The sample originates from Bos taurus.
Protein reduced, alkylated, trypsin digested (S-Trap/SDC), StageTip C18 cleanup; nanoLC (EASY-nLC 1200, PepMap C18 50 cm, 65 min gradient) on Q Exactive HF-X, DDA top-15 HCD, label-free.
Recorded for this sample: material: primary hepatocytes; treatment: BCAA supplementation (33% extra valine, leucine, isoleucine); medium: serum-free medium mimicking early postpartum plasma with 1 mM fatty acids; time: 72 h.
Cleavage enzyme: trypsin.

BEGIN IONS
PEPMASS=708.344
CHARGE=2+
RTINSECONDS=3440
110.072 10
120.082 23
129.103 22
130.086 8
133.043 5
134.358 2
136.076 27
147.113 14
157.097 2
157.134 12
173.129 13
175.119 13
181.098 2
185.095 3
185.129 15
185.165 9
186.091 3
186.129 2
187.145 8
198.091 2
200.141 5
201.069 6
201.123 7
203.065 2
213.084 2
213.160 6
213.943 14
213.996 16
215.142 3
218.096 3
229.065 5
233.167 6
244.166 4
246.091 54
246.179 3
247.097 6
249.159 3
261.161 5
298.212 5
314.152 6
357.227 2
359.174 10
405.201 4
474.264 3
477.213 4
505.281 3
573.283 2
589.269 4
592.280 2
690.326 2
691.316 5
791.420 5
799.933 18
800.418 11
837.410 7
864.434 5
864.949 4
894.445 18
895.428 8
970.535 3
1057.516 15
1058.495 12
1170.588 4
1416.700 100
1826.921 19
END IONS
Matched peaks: b2 at 246.091; imm. Y at 136.076; imm. F at 120.082; y1-H2O at 129.103; y8 at 894.445; y9 at 1057.516; y1 at 147.113; b3 at 359.174; y1-NH3 at 130.086; b2-NH3 at 229.065; y10 at 1170.588; y4 at 505.281; a2 at 218.096; y2 at 246.179
Peptide call: MNIYGGFQQMVK [99%]
Elemental formula: C63H98N16O17S2 | Monoisotopic mass: 1414.6737 Da | Intensity explained: 33% | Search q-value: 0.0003 | Source protein: Mitochondrial adenyl nucleotide antiporter SLC25A24 (SLC25A24, A5PJZ1) | Residues: 232-243 | Measured neutral mass: 1414.673 Da